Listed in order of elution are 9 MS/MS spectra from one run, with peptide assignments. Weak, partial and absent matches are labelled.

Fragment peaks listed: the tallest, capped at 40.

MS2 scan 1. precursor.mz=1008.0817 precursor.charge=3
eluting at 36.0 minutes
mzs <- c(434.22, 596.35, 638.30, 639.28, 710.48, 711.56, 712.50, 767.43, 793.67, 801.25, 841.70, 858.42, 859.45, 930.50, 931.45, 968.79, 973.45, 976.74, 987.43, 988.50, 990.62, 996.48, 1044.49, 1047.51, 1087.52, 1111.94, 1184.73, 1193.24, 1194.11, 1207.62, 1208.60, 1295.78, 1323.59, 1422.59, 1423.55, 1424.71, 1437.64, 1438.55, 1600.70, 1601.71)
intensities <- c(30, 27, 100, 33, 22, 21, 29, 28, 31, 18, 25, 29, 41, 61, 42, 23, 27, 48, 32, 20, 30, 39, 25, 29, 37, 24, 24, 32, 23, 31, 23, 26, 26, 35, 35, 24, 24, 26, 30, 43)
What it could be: {"[TMTpro]-GAYGGGYGGYDDYN[Deamidated]GYNDGYGFGSDR": "90%"}
Modified residues: a TMTpro tag on the N-terminus and deamidation on N14 | Explained intensity: 70% | From protein: Heterogeneous nuclear ribonucleoprotein H (HNRNPH1, P31943)
Annotation: y4 = 434.22; b3 = 596.35; y6 = 638.30; y6 isotope = 639.28; b5 = 710.48; b6 = 767.43; y14++ = 793.67; y7 or b13++ = 801.25; y8 = 858.42; b7 = 930.50; b7 isotope = 931.45; b16++ = 968.79; y9 = 973.45; b8 = 987.43; b8 isotope = 988.50; b9 = 1044.49; y10 = 1087.52; b19++ = 1111.94; b20++ = 1193.24; b10 = 1207.62; b10 isotope = 1208.60; y24++ = 1295.78; b23++ = 1323.59; y13 = 1422.59; y13 isotope = 1423.55; b12 = 1437.64; b12 isotope = 1438.55; b13 = 1600.70

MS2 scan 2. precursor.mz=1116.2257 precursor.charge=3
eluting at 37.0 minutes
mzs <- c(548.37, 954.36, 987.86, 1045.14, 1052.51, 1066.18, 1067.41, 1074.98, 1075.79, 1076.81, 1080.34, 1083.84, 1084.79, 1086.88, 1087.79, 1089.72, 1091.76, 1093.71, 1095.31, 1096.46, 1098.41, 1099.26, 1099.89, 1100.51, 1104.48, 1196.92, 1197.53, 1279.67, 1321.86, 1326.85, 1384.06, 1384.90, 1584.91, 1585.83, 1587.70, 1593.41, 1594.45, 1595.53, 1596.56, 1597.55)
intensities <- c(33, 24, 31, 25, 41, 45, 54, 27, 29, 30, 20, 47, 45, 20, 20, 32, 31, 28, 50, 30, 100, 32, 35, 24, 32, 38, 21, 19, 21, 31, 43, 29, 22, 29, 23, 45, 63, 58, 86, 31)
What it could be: {"[TMTpro]-LQQDSEIMESSYK[TMTpro]EDQMDEK[TMTpro] picked at isotope +1": "25%", "[TMTpro]-LQ[Deamidated]QDSEIMESSYK[TMTpro]EDQMDEK[TMTpro]": "10%", "[TMTpro]-LQQ[Deamidated]DSEIMESSYK[TMTpro]EDQMDEK[TMTpro]": "10%", "[TMTpro]-MRSGSYIK[TMTpro]AMGDEDSGDSDTSPK[TMTpro]": "5%"}
Annotation (first sequence): y5 = 954.36; b13++ = 1074.98; b7-H2O = 1100.51; b15++ = 1196.92; b18++ = 1384.06

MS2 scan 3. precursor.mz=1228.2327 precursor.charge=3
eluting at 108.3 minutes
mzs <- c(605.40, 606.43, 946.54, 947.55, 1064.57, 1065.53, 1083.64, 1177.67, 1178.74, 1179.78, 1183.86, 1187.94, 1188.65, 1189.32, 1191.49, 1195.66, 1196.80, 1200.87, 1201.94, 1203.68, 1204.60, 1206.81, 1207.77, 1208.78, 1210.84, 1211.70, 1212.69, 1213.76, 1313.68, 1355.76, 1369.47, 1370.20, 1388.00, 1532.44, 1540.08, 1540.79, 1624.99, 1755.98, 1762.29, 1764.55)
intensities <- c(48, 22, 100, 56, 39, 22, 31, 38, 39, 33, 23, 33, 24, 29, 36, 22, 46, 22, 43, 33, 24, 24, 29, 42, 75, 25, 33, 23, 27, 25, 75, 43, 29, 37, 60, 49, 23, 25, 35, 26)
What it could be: {"[TMTpro]-SNDGTTLAIASSYMYEMDDTEHPEDGIFIR": "90%"}
Modified residues: a TMTpro tag on the N-terminus | Explained intensity: 41% | From protein: Mitotic checkpoint protein BUB3 (BUB3, O43684)
Annotation: y5 = 605.40; y5 isotope = 606.43; y8 = 946.54; y8 isotope = 947.55; b8 = 1064.57; y9 = 1083.64; b9 = 1177.67; y10-NH3 = 1195.66; y10 = 1212.69; y10 isotope = 1213.76; y11 = 1313.68; b22++ = 1369.47; b25++ = 1540.08; b27++ = 1624.99

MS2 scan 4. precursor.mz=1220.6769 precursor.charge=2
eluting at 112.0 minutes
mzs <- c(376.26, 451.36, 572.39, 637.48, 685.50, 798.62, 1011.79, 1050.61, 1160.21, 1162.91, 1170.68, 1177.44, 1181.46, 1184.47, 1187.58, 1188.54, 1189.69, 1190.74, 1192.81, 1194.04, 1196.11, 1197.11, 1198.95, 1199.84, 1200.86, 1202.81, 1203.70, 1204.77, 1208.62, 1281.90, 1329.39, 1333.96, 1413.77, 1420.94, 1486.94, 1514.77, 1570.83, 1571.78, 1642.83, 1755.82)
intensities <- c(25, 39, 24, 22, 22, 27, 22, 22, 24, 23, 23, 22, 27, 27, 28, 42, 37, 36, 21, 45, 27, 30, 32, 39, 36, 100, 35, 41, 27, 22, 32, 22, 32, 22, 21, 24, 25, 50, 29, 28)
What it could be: {"[TMTpro]-APVLLAGTADGN[Deamidated]TWMWK[TMTpro]": "80%"}
Annotation: b1 = 376.26; y1 = 451.36; b3 = 572.39; y2 = 637.48; b4 = 685.50; b5 = 798.62; y6 = 1170.68; y9 = 1413.77; b13 = 1486.94; y10 = 1514.77; y11 = 1571.78; y12 = 1642.83; y13 = 1755.82

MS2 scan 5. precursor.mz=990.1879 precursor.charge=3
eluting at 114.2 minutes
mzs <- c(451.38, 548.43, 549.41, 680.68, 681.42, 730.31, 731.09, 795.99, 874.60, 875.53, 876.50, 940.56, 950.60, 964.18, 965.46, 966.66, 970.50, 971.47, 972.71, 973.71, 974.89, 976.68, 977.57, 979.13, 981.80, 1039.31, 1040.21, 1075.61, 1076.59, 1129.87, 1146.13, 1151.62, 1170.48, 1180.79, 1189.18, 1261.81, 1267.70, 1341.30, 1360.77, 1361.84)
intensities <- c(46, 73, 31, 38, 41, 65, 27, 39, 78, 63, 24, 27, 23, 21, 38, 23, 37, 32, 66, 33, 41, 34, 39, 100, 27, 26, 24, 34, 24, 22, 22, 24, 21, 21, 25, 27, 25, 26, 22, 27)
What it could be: {"[TMTpro]-WQ[Deamidated]DLEVGQVVMLNYNPDNPK[TMTpro]": "50%", "[TMTpro]-WQDLEVGQ[Deamidated]VVMLNYNPDNPK[TMTpro]": "30%", "[TMTpro]-WQDLEVGQVVMLNYNPDNPK[TMTpro] picked at isotope +1": "5%"}
From protein: E3 ubiquitin-protein ligase UHRF1 (UHRF1, Q96T88)
Annotation (first sequence): y1 = 451.38; y2 = 548.43; y2 isotope = 549.41; b10++ = 730.31; b11++ = 795.99; y5 = 874.60; b5 = 977.57; b15-H2O++ = 1039.31; y7 = 1151.62; b8 = 1261.81; b9 = 1360.77; y9-NH3 = 1361.84

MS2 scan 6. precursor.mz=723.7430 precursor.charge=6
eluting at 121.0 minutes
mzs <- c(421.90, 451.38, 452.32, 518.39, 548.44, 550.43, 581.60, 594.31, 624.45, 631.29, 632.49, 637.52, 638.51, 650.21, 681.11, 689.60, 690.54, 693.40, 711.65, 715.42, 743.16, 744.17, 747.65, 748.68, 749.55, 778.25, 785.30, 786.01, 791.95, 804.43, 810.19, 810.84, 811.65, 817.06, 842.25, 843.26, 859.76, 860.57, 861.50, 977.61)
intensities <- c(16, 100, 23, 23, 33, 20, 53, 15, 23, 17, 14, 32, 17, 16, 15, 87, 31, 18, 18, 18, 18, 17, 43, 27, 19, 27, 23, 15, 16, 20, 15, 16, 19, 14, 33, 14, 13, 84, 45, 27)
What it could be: {"[TMTpro]-ASPATQPPPLLPPSATGPDATVGGPAPTPLLPPSATASVK[TMTpro] picked at isotope +2": "60%"}
Annotation: y1 = 451.38; y1 isotope = 452.32; y2 = 550.43; y9++ = 581.60; b4 = 631.29; y3 = 637.52; y3 isotope = 638.51; y12++ = 743.16; y14++ = 842.25; b6 = 860.57; b6 isotope = 861.50

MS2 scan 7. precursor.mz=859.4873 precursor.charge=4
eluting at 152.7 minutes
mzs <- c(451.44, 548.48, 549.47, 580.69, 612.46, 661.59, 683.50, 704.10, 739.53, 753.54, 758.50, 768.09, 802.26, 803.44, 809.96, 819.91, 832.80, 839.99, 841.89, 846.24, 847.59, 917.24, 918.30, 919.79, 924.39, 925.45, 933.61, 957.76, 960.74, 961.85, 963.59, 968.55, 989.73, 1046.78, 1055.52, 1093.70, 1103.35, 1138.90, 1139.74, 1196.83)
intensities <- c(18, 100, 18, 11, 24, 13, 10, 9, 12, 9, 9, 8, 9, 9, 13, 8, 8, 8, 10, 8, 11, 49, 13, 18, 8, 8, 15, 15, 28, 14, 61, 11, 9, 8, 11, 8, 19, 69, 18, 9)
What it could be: {"[TMTpro]-AIFFPAATGILAGANISGDLADPQSAIPK[TMTpro]": "90%"}
Modified residues: a TMTpro tag on the N-terminus and a TMTpro tag on K29 | Explained intensity: 51% | From protein: Solute carrier family 12 member 2 (SLC12A2, P55011)
Annotation: y1 = 451.44; y2 = 548.48; y2 isotope = 549.47; y8++ = 580.69; y3 = 661.59; y12++ = 758.50; y13++ = 802.26; b16++ = 917.24; b6-H2O = 933.61; b17++ = 960.74; b19++ = 1046.78; b20++ = 1103.35; b21++ = 1138.90

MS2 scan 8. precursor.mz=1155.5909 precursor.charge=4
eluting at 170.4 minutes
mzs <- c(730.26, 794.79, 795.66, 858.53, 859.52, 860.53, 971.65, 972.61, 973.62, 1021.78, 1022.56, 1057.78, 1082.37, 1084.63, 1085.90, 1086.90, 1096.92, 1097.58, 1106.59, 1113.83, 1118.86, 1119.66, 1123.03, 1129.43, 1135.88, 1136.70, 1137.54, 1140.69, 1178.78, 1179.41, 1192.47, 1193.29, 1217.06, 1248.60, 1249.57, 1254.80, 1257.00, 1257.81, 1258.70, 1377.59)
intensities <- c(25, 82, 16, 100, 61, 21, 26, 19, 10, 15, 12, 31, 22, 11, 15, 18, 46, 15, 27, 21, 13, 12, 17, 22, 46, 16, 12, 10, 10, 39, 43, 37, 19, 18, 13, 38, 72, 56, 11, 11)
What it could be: {"[TMTpro]-M[Oxidation]RPLDIVELAEPEEVEVLEPEEDFEQFLLPVINEMR picked at isotope +2": "85%"}
Modified residues: a TMTpro tag on the N-terminus and oxidation on M1 | Explained intensity: 45% | From protein: MORF4 family-associated protein 1 (MRFAP1, Q9Y605)
Annotation: b10++ = 730.26; b11++ = 794.79; y7 = 858.53; y7 isotope = 859.52; y8 = 971.65; y8 isotope = 972.61; b15++ = 1021.78; y9 = 1084.63; b17++ = 1135.88; b18++ = 1192.47; b19++ = 1257.00

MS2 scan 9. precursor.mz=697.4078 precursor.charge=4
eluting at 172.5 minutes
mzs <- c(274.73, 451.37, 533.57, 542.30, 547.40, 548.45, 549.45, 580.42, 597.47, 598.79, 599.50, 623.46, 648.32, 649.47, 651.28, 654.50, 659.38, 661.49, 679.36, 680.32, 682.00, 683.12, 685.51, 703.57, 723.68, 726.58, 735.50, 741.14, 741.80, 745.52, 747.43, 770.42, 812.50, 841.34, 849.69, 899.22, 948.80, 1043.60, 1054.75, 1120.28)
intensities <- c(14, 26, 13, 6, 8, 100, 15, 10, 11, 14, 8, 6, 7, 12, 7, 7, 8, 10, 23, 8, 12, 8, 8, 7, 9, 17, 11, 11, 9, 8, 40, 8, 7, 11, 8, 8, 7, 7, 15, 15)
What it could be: {"TALLDAAGVASLLTTAEVVVTEIPK[TMTpro]": "90%"}
Modified residues: a TMTpro tag on K25 | Explained intensity: 60% | From protein: 60 kDa heat shock protein, mitochondrial (HSPD1, P10809)
Annotation: y2++ = 274.73; y1 = 451.37; b12-H2O++ = 533.57; b12++ = 542.30; y2 = 548.45; y2 isotope = 549.45; b13++ = 598.79; b14++ = 649.47; y9++ = 659.38; y3 = 661.49; a8 = 685.51; b16-H2O++ = 726.58; b16++ = 735.50; y11++ = 745.52; b9 = 812.50; b18++ = 849.69; b19++ = 899.22; b20++ = 948.80; b22-H2O++ = 1054.75; b23++ = 1120.28

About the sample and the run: Taxon: Homo sapiens. HEK293T cells were subjected to Torin1 treatment or withdrawal of single amino acids, and newly synthesized proteins were labelled with azidohomoalanine, enriched on streptavidin and quantified by TMTpro 16plex. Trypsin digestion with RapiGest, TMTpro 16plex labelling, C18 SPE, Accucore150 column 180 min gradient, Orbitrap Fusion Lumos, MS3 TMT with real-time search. Sample conditions: strain: HEK293T; material: cultured cells; extract: AHA-labelled newly synthesized proteins, streptavidin enrichment. Digested with trypsin. Instrument: Orbitrap Fusion Lumos (fragmentation by CID). Low-resolution MS/MS; allow 0.5 m/z on fragment masses.